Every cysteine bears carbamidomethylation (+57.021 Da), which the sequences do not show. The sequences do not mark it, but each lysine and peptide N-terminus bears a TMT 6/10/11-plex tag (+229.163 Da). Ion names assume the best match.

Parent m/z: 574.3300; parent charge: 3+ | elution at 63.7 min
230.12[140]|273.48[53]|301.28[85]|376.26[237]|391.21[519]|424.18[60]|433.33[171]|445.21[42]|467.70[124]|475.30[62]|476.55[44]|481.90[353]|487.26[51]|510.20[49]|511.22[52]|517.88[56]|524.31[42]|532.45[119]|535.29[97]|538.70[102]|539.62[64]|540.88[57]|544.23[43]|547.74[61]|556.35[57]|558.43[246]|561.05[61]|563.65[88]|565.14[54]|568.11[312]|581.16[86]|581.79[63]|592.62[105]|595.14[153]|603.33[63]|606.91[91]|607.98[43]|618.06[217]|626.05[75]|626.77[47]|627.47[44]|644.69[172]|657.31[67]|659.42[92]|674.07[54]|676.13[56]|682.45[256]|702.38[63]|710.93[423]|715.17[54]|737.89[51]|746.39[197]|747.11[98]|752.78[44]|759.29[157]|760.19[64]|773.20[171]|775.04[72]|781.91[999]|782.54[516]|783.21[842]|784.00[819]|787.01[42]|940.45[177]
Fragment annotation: -
Top candidate: no reliable match
Observed mass: 1719.968 Da

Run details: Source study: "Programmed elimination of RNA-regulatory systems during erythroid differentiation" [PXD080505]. The study covers Homo sapiens and Mus musculus. Sample details: material: sorted blood reticulocytes; method: TMT multiplexed, SPS-MS3 with FAIMS; fraction: BPRP fraction 01. Proteolysis was carried out with trypsin. These are CID spectra. MS2 resolution: low (0.5 m/z tolerance).